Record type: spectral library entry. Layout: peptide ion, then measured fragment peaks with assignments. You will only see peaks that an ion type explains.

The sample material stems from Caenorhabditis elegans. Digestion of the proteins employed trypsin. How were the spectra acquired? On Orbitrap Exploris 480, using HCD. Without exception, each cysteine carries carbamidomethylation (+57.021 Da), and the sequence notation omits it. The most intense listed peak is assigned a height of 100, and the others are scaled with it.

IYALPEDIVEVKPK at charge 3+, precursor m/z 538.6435
129.102 | 55 y1-18
130.086 | 7 y1-17
136.075 | 100 imm(Y)
147.112 | 17 y1
244.163 | 35 y2
249.158 | 96 a2
277.153 | 37 b2
342.128 | 30 int PED
348.190 | 26 b3
455.214 | 9 int LPED
471.327 | 9 y4
577.323 | 98 y10(2+)
600.370 | 25 y5
633.869 | 9 y11(2+)
683.320 | 19 int PEDIVE
699.440 | 22 y6
927.555 | 15 y8
1056.589 | 10 y9
1057.600 | 10 y9 M+1
1153.641 | 26 y10
Confidence: 99%

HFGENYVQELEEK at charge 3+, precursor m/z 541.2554
120.080 | 24 imm(F)
129.102 | 17 y1-18
130.086 | 10 y1-17
136.075 | 100 imm(Y)
147.112 | 7 y1
258.109 | 8 int QE
276.155 | 16 y2
285.130 | 7 b2
379.189 | 9 y6-18(2+)
471.197 | 11 b4
518.282 | 10 y4
585.238 | 47 b5
647.324 | 13 y5
720.309 | 15 a6
748.308 | 52 b6
757.379 | 12 y6-18
758.358 | 24 y6-17
775.384 | 27 y6
847.378 | 8 b7
Confidence: 99%

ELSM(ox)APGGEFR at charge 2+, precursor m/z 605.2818
120.080 | 10 imm(F)
175.119 | 14 y1
212.102 | 13 int PGG
215.138 | 29 a2
243.133 | 10 b2
306.111 | 10 int SM(ox)A
312.153 | 6 b3-18
322.185 | 11 y2
331.666 | 12 y6(2+)
459.185 | 9 b4-18
565.268 | 12 y5
573.282 | 6 precursor-64(2+)
662.321 | 100 y6
733.363 | 53 y7
816.401 | 6 y8-64
880.399 | 10 y8
967.430 | 14 y9
Confidence: 99%

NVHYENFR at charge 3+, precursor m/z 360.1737
120.080 | 46 imm(F)
136.075 | 100 imm(Y)
158.092 | 11 y1-17
161.596 | 12 y2(2+)
175.118 | 89 y1
186.123 | 12 a2
237.134 | 14 int VH
322.186 | 73 y2
419.201 | 69 y3-17
424.195 | 7 y6-18(2+)
424.684 | 28 y6-17(2+)
433.199 | 34 y6(2+)
436.228 | 44 y3
482.728 | 10 y7(2+)
547.255 | 6 y4-18
548.246 | 9 y4-17
565.268 | 20 y4
711.312 | 8 y5-17
728.334 | 54 y5
Confidence: 99%

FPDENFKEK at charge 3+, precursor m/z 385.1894
120.080 | 100 imm(F)
129.102 | 15 y1-18
130.086 | 5 y1-17
147.112 | 7 y1
185.089 | 4 int PD-28
213.086 | 8 int PD
217.080 | 2 int DE-28
217.132 | 1 a2
245.075 | 2 int DE
258.143 | 5 y2-18
276.158 | 4 y2
336.164 | 14 y8(3+)
342.130 | 2 int PDE
359.116 | 2 int DEN
388.700 | 2 y6-18(2+)
397.702 | 1 y6(2+)
404.249 | 3 y3
439.701 | 2 b7(2+)
455.218 | 5 y7(2+)
494.741 | 3 y8-18(2+)
495.235 | 3 y8-17(2+)
503.743 | 20 y8(2+)
551.318 | 3 y4
603.237 | 2 b5
665.359 | 4 y5
776.399 | 1 y6-18
794.403 | 6 y6
892.404 | 1 y7-17
893.411 | 1 y7-17 M+1
909.424 | 12 y7
Confidence: 99%